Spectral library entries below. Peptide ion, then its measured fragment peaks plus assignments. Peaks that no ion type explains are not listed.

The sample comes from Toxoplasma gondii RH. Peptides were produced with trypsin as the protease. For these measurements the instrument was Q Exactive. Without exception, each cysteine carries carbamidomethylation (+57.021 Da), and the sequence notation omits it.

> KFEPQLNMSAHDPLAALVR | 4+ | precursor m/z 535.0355
110.071 39 Imm-H
175.118 43 y1
226.118 44 PQ internal
253.092 19 HD internal
274.187 18 y2
387.272 52 y3
405.212 56 b3
411.162 22 SAHD internal
458.308 46 y4
529.344 68 y5
575.317 21 y11++
630.322 59 b5
697.866 20 y13++
699.821 18 b12++
739.481 100 y7
854.509 21 y8
Confidence in the match: 0.99

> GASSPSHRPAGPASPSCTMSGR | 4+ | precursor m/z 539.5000
101.071 11 a2
104.053 5 Imm-M
129.066 14 b2
133.043 21 Imm-C(cam)
157.097 9 SP-CO internal
158.092 5 y1-NH3
167.081 4 SP-H2O internal
175.119 8 y1
185.092 8 SP internal
198.087 4 b3-H2O
216.098 5 b3
232.141 5 y2
276.135 4 y5++
285.119 9 b4-H2O
302.144 7 y3-NH3
319.172 41 y3
356.148 5 y6++
448.192 10 y8++
450.213 42 y4
482.237 3 b16+++
503.246 9 b11++
551.261 51 y5
587.292 25 b13++
621.801 50 b14-H2O++
630.807 100 b14++
679.328 4 b15++
711.290 24 y6
713.844 21 b16-H2O++
722.849 16 b16++
757.358 11 y15-H2O++
798.322 10 y7
802.864 5 b17++
Confidence in the match: 0.99

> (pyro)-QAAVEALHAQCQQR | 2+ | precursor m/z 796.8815
110.072 10 Imm-H
175.119 14 y1
201.088 2 EA internal
229.119 7 VE internal
254.112 3 b3
300.155 15 AVE internal
303.177 6 y2
322.187 2 ALH internal
325.187 38 a4
353.182 47 b4
431.237 6 y3
464.214 53 y7++
482.224 46 b5
520.758 13 y8++
535.249 3 b6-H2O
553.262 57 b6
556.275 26 y9++
591.265 17 y4
611.793 5 y10-H2O++
620.794 21 y10++
666.342 7 b7
670.329 9 y11++
705.846 6 y12++
719.324 33 y5
775.408 9 a8
787.876 19 parent-H2O++
788.371 26 parent-NH3++
790.362 77 y6
803.404 28 b8
874.440 14 b9
910.387 5 y7-NH3
927.419 100 y7
1002.491 8 b10
1040.504 30 y8
1111.543 26 y9
1240.582 19 y10
Confidence in the match: 0.99

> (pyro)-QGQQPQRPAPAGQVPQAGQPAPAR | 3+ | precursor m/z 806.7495
101.071 6 Imm-Q
169.097 2 PA internal
175.119 8 y1
186.088 6 GQ internal
198.125 2 QP-CO internal
226.119 21 QP internal
246.156 3 y2
257.124 3 QQ internal
297.120 22 b3
297.157 7 PQA internal
314.146 13 GQQ internal
326.182 3 y3-NH3
343.211 8 y3
354.176 21 QQP internal
425.177 20 b4
482.233 11 QQPQ internal
488.258 5 y10-NH3++
496.767 60 y10++
511.300 30 y5
522.270 3 PAPAGQ internal
600.305 2 b12++
696.380 17 y7
713.860 15 b14++
714.371 6 y15-NH3++
767.420 15 y8
789.365 3 b7-NH3
895.463 4 y9
974.479 35 b9
992.527 100 y10
997.538 15 y20++
1142.560 6 b11
1199.600 5 b12
1327.653 13 b13
1398.720 10 a14
1426.725 23 b14
Confidence in the match: 0.99